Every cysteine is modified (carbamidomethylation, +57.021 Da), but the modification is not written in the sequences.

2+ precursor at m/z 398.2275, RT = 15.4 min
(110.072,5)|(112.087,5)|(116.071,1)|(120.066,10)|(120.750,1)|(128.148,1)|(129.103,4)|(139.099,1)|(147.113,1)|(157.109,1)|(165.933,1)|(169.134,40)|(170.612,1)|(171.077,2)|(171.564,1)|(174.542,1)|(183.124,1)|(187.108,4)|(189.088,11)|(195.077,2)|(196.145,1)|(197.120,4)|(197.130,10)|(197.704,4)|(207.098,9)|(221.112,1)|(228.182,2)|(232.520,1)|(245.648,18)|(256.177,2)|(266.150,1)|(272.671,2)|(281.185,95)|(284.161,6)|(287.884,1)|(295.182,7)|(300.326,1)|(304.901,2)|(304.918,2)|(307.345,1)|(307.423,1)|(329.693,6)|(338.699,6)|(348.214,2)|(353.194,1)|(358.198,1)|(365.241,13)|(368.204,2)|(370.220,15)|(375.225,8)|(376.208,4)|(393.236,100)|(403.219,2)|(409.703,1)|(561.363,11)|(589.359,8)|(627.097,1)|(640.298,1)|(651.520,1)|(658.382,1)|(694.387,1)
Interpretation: RVHPVST - very likely, 95%
Error: +0.7 ppm; Intensity explained: 64%; Bonds covered: 5 of 6; Precursor neutral mass: 794.440 Da; Specificity: one end was not made by the enzyme
Annotated peaks:
393.24 → b3
169.13 → internal PV-CO
245.65 → b4++
365.24 → a3
561.36 → a5
189.09 → y2-H2O
197.13 → internal PV
120.07 → y1
207.10 → y2
589.36 → b5
375.23 → b3-H2O
295.18 → b5++
329.69 → b6-H2O++
338.70 → b6++
284.16 → internal PVS
112.09 → R-NH3 immonium
110.07 → H immonium
187.11 → internal VS
376.21 → b3-NH3
403.22 → y4
256.18 → b2
228.18 → a2
658.38 → b6-H2O
266.15 → internal PVS-H2O

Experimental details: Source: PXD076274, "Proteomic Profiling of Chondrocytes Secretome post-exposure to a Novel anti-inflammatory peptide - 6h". The sample was taken from Homo sapiens. Proteins were cut into peptides with trypsin. The experiment used Q Exactive HF as its mass spectrometer.